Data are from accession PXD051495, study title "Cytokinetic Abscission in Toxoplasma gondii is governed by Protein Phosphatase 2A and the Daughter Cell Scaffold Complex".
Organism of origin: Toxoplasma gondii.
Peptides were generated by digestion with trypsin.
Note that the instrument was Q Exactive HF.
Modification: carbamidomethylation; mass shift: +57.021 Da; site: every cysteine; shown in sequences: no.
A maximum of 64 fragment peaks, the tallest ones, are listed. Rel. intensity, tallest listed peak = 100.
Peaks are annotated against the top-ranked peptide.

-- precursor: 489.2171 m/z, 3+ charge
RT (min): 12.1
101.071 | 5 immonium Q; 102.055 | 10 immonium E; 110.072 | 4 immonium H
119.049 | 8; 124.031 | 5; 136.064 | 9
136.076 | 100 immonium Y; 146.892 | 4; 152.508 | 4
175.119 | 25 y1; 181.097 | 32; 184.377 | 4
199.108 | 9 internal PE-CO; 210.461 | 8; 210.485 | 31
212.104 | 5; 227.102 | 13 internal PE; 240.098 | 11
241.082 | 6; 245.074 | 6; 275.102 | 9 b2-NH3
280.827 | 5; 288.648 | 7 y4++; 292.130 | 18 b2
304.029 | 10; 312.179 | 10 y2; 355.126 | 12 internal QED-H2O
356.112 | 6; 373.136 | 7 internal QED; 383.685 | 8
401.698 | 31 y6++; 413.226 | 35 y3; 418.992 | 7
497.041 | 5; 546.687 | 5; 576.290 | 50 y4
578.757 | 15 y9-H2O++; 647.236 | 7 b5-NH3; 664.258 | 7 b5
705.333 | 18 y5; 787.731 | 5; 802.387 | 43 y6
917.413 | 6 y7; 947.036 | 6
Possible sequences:
* YQQEDPEYTHR | 99%
PTMs: none | Elemental formula: C63H88N18O23 | Calculated monoisotopic mass: 1464.6270 Da | Mass error: +1.7 ppm | Backbone bonds with an ion: 8 of 10 | From protein: Hsp70-Hsp90 organising protein (TGME49_252220, S8F7Q3) | Residues: 147-157